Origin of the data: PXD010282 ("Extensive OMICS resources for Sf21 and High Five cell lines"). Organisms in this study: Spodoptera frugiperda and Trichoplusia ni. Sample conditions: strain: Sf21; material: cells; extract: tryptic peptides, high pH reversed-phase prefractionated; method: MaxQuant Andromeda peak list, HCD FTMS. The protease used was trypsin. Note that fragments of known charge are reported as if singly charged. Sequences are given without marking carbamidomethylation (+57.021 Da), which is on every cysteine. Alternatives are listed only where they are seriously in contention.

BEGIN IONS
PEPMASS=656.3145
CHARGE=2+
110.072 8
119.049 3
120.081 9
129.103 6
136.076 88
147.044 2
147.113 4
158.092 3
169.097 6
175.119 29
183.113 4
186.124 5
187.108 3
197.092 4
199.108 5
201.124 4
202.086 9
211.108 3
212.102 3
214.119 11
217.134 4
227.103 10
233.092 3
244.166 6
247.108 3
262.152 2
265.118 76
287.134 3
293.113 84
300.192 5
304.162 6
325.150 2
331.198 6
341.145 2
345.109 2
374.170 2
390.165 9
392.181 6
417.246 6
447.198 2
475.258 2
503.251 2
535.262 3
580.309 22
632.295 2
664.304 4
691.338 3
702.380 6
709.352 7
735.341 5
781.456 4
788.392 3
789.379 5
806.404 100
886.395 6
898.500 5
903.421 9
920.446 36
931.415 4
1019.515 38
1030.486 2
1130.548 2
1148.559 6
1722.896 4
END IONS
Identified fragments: {"175.119": "y1 +R", "304.162": "y2 +E", "417.246": "y3 +I", "580.309": "y4 +Y", "709.352": "y5 +E", "806.404": "y6 +P", "920.446": "y7 +N", "1019.515": "y8 +V", "1148.559": "y9 +E", "293.113": "b2 +YE", "392.181": "b3 +V", "158.092": "y1-NH3", "287.134": "y2-NH3", "691.338": "y5-H2O", "788.392": "y6-H2O", "789.379": "y6-NH3", "903.421": "y7-NH3", "1130.548": "y9-H2O", "374.170": "b3-H2O", "265.118": "a2", "186.124": "VN-CO internal", "199.108": "PE-CO internal", "212.102": "NP internal", "214.119": "VN internal", "227.103": "PE internal", "341.145": "NPE internal", "390.165": "PEY internal", "503.251": "PEYI internal", "632.295": "PEYIE internal", "136.076": "immonium Y"}
Peptide call: YEVNPEYIER (very strong, 99%)
Monoisotopic mass: 1310.6143 Da
Intensity explained: 80%
Backbone bonds with an ion: 9 of 9
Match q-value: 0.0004
Precursor neutral mass: 1310.614 Da
Order taken from the database: none